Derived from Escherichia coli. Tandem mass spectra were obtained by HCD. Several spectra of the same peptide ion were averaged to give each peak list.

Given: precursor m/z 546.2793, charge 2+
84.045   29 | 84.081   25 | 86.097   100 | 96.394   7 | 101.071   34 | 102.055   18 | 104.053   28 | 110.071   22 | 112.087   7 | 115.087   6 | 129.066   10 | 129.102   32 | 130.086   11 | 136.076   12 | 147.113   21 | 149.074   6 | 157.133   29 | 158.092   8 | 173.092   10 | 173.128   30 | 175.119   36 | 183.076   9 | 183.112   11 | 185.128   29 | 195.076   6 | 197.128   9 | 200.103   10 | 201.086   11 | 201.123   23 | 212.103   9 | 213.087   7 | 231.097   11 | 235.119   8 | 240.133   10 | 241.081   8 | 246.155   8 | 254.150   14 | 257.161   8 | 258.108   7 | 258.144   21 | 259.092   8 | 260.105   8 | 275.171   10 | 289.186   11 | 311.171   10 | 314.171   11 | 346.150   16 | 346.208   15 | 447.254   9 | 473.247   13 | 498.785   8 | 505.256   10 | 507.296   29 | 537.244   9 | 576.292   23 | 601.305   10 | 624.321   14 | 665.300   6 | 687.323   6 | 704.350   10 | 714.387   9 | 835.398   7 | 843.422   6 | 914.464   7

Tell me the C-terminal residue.
R (arginine).

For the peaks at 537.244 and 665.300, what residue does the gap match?
Between the peaks lies a gap of 128.056, matching glutamine (Q), for which the residue mass is 128.059.

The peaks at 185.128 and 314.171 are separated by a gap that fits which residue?
The gap amounts to 129.043; the matching residue is glutamate (E) at residue mass 129.043.

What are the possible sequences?
IAELQSM[Oxidation]QR, fairly high, 95%

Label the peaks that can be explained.
y1 (175.12), y4 (537.24), y5 (665.30), b2 (185.13), b3 (314.17), y1-NH3 (158.09), y4-CH4SO (473.25), y5-CH4SO (601.31), y6-CH4SO (714.39), y7-CH4SO (843.42), y8-CH4SO (914.46), a2 (157.13), imm E-H2O (84.05), imm L/I (86.10), imm Q (101.07), imm E (102.06), imm M (104.05), imm R-NH3 (112.09)

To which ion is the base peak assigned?
m/z 86.097 is labelled imm L/I, which refers to the immonium ion of leucine or isoleucine.

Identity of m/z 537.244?
The m/z 537.244 peak is y4, meaning the last 4 residues (SMQR), charge 1+.

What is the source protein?
HTH-type transcriptional regulator ZntR (zntR, P0ACS5), residues 97 to 105.